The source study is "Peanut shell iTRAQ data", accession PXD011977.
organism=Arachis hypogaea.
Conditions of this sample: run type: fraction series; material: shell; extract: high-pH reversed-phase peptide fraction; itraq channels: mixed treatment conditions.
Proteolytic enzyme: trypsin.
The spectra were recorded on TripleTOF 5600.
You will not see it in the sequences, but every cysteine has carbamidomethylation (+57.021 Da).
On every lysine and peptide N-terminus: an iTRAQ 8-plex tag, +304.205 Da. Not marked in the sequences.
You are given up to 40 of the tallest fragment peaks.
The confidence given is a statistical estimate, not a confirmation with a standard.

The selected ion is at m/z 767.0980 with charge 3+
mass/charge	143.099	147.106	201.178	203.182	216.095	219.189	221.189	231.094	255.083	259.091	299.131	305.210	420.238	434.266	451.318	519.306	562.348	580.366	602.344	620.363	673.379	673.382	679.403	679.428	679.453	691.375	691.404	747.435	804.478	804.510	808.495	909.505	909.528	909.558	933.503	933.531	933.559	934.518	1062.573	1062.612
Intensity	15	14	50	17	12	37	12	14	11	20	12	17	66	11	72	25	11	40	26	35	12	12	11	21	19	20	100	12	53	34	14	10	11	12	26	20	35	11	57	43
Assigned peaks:
451.32	y1
580.37	y2
679.43	y3
909.53	y5
420.24	b1
519.31	b2
620.36	b3
691.40	b4
804.48	b5
933.53	b6
1062.57	b7
562.35	y2-H2O
602.34	b3-H2O
673.38	b4-H2O
First choice: DVTAIEELSQTEVEK, very strong, 99%
Formula: C85[13C]14H167N23[15N]2O36 | Precursor mass error: +13.3 ppm | Protein match: Proton pump-interactor (Ahy_B08g092608, A0A444Y454) | Neutral mass: 2298.272 Da | Residues whose order the peaks leave open: L8-Q10, T11-E12